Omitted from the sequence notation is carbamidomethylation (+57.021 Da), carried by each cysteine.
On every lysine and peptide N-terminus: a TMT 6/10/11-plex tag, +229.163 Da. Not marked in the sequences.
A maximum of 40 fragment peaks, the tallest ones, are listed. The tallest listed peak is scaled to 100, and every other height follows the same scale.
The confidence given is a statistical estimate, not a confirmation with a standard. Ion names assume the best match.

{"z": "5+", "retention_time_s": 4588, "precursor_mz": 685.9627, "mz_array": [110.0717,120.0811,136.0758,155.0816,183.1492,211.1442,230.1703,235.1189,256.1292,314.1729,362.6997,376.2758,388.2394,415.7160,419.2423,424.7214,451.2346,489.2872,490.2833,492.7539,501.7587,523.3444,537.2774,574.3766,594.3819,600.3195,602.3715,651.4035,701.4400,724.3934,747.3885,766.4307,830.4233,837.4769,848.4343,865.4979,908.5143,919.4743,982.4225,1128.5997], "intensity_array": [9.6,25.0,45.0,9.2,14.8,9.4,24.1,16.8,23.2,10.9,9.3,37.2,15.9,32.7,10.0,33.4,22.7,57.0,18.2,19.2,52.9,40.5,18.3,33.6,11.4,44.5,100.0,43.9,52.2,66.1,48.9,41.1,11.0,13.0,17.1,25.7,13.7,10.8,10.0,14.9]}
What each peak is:
Imm-H: 110.07
Imm-Y: 136.08
whole tag: 230.17
y5 2+: 314.17
y6 2+: 362.70
y3: 419.24
b3: 489.29
y4: 490.28
a4: 574.38
b4: 602.37
b5: 701.44
y6: 724.39
y7: 837.48
y8: 908.51
y10: 1128.60
Leading candidate: TTGIVLDSGDGVTHNVPIYEGYALPHAIMR
Est. probability: 90%
Lower-ranked matches: -
Mods: only the fixed ones
Molecular formula: C150[13C]4H242N39[15N]O46S
Precursor error: +3.5 ppm
Intensity explained: 43%
Measured neutral mass: 3424.777 Da
Another precursor seems to contribute: SAPDFTATAVVDGAFK [z=3] - y1 376.28, b2 388.24, y2 523.34, y3 594.38, b4 600.32, y4 651.40, b5 747.39, y5 766.43, b6 848.43, y6 865.50, b7 919.47

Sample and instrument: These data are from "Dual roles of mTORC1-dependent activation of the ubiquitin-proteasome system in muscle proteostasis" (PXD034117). Species sampled: Mus musculus. Sample details: material: skeletal muscle. Protease used: trypsin. The peptides were measured on Q Exactive HF.